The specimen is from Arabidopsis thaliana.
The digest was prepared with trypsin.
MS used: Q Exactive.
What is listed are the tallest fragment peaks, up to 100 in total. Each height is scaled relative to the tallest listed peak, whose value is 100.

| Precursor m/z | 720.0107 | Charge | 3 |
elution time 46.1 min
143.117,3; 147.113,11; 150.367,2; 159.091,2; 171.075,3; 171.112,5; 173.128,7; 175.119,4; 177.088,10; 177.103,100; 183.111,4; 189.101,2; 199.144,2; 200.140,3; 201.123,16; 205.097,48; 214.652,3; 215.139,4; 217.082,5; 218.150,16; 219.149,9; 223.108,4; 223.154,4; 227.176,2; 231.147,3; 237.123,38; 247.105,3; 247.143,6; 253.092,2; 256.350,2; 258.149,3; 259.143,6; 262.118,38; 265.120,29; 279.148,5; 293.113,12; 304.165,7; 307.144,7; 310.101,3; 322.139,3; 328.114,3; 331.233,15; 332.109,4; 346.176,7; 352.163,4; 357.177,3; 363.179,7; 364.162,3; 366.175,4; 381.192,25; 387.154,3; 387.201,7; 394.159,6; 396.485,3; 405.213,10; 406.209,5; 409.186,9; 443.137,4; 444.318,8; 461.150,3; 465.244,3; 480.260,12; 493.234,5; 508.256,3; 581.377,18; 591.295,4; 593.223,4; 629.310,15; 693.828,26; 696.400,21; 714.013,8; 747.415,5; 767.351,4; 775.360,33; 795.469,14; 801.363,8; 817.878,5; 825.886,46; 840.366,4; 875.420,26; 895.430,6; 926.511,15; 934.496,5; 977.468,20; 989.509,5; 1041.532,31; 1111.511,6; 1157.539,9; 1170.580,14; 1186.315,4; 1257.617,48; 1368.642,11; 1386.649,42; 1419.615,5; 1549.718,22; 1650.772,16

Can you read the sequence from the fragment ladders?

For the precursor at m/z 720.0107 in charge state 3+, the neutral mass is 2157.010 Da.

y series | from C-terminus | start H2O + H+ (19.018):
y1 147.113: +128.095 = K
y2 218.150: +71.037 = A
y3 331.233: +113.083 = L/I
y4 444.318: +113.085 = L/I
y5 581.377: +137.059 = H
y6 696.400: +115.023 = D
y7 795.469: +99.069 = V
y8 926.511: +131.042 = M
y9 1041.532: +115.021 = D
y10 1170.580: +129.048 = E
y11 1257.617: +87.037 = S
y12 1386.649: +129.032 = E
y13 1549.718: +163.069 = Y
y14 1650.772: +101.054 = T
Last y -> MH+ (whole peptide): 507.25 = an unresolved gap

The b ladder begins at 1.007 (a proton) and is read from the N-terminus:
b2 205.097: +204.090 = perhaps F + G (order unknown)
b3 262.118: +57.021 = G
b4 409.186: +147.068 = F
b5 508.256: +99.070 = V

From these steps alone: [204.090 Da]GFVTYESEDMVDHLLAK. Read L as L or I.

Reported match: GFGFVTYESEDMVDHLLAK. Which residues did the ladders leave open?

GF weighs 204.090, for the gap of 204.090.
The whole peptide comes to 2157.009 Da, against 2157.010 measured.

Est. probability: 99%
Labelled peaks:
147.113  y1
177.103  a2
200.140  y2-H2O
201.123  y2-NH3
205.097  b2
217.082  internal ES
218.150  y2
219.149  internal FV-CO
227.176  internal LL
237.123  internal TY-CO
247.105  internal TY-H2O
247.143  internal FV
253.092  internal DH
262.118  b3
265.120  internal TY
293.113  internal YE
304.165  internal GFV
331.233  y3
332.109  internal SED
352.163  internal FGF
366.175  internal DHL
381.192  a4
394.159  internal TYE
405.213  internal GFVT
409.186  b4
444.318  y4
461.150  internal ESED
465.244  internal VDHL
480.260  a5
508.256  b5
581.377  y5
591.295  b6-H2O
629.310  y11^2
693.828  y12^2
696.400  y6
775.360  y13^2
795.469  y7
825.886  y14^2
875.420  y15^2
926.511  y8
977.468  y17^2
1041.532  y9
1170.580  y10
1257.617  y11
1368.642  y12-H2O
1386.649  y12
1549.718  y13
1650.772  y14